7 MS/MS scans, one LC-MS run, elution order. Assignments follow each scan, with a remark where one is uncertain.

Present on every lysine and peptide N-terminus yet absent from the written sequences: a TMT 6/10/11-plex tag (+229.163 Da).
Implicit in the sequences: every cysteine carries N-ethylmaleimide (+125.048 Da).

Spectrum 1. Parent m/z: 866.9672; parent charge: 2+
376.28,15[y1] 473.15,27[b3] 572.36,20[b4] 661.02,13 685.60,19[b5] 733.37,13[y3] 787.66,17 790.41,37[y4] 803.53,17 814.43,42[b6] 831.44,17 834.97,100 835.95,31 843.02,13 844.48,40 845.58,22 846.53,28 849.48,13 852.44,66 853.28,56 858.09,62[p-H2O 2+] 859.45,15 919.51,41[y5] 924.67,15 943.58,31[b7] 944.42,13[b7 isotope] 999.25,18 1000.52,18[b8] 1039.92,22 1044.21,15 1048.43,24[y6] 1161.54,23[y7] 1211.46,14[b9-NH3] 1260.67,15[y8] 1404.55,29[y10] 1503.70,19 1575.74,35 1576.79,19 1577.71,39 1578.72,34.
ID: VGSVLQ(deam)EGCEK [firm]

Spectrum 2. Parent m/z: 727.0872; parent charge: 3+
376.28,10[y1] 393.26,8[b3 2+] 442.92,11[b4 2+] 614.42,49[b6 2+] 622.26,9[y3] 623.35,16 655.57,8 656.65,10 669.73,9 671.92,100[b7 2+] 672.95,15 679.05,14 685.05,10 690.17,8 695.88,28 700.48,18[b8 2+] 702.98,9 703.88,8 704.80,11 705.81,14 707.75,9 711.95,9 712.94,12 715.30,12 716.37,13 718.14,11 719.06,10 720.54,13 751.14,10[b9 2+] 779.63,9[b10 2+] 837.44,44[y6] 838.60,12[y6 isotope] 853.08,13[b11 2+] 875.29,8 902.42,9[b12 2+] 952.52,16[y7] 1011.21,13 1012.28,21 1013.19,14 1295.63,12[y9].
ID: KVVVCDN(deam)GTGFVK [firm]

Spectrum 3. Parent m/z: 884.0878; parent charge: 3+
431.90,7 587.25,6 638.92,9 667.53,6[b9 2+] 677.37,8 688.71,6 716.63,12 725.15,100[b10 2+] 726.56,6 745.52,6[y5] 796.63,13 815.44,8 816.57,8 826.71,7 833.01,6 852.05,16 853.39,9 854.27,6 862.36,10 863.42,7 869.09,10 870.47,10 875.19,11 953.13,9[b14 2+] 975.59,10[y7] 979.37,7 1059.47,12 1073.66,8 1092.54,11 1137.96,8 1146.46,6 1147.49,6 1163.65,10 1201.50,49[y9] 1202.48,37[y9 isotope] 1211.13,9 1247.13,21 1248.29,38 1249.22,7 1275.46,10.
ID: EEAREVFENDPETEYFYPR isolated at M+1 [tentative]

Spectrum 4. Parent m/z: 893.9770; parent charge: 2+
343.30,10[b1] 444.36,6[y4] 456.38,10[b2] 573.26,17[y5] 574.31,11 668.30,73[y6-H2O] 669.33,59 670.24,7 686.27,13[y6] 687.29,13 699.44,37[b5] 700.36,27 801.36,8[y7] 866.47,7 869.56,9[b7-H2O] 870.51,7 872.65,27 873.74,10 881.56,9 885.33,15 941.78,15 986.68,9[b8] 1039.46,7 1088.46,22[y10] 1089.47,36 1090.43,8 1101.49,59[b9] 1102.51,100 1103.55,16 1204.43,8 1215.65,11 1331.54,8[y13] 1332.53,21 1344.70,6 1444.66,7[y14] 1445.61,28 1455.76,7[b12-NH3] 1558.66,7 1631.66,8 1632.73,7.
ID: ILGADTSVDLEET(-h2o)GR [speculative] or ILGADTSVDLEE(-h2o)TGR [speculative] or ILGADTSVDLE(-h2o)ETGR [speculative]

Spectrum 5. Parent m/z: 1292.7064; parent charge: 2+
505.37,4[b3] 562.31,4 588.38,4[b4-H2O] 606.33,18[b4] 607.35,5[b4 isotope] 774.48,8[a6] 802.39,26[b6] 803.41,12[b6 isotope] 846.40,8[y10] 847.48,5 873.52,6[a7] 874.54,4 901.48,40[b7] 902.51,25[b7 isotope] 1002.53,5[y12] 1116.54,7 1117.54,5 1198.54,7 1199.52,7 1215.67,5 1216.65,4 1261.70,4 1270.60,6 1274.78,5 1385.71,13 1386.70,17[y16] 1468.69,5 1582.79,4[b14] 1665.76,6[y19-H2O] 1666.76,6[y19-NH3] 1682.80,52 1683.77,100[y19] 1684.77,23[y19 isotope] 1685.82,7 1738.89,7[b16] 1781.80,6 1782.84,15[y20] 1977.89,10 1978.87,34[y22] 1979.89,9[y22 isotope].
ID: SSTTPVVPAEGLVN(deam)GVGASGGVSGVR [good] or SSTTPVVPAEGLVNGVGASGGVSGVR isolated at M+1 [speculative]

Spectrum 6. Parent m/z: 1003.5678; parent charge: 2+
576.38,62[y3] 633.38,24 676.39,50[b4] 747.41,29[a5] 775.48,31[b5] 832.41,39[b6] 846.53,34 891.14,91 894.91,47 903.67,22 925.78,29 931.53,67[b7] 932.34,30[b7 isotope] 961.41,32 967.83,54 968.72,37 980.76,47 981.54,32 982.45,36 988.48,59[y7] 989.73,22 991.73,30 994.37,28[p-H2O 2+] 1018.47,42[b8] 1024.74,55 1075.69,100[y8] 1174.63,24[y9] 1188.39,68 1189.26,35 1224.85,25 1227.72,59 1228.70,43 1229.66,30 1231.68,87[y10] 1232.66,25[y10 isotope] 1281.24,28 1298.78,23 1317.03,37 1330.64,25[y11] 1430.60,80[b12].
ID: SPFS(fo)VGVSPSLDLSK [tentative] or S(fo)PFSVGVSPSLDLSK [tentative]

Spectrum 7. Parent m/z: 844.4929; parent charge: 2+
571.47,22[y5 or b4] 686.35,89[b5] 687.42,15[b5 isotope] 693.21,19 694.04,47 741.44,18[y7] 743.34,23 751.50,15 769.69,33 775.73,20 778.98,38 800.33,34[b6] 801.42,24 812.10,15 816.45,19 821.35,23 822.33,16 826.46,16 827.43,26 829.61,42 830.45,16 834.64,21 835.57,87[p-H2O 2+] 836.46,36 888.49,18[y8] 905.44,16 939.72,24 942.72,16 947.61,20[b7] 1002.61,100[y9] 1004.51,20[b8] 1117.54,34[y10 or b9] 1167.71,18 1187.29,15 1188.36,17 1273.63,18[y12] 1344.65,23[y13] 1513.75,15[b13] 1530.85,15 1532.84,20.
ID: NAGVDNFGLGLLLR [firm]

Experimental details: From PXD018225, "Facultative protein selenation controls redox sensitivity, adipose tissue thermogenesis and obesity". The material is from Mus musculus. The study developed a mass spectrometric method to detect selenium incorporated into proteins in place of sulfur, focusing on thermogenic adipose tissue in mice. It examined facultative selenocysteine incorporation at cysteine sites such as UCP1 C253 and the effect of dietary selenium supplementation. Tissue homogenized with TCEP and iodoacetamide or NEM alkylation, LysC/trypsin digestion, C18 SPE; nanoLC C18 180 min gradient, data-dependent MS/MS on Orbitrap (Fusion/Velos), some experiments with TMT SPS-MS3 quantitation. Proteolysis was carried out with trypsin. These are CID spectra acquired on LTQ Orbitrap Velos. Fragment tolerance: 0.5 m/z.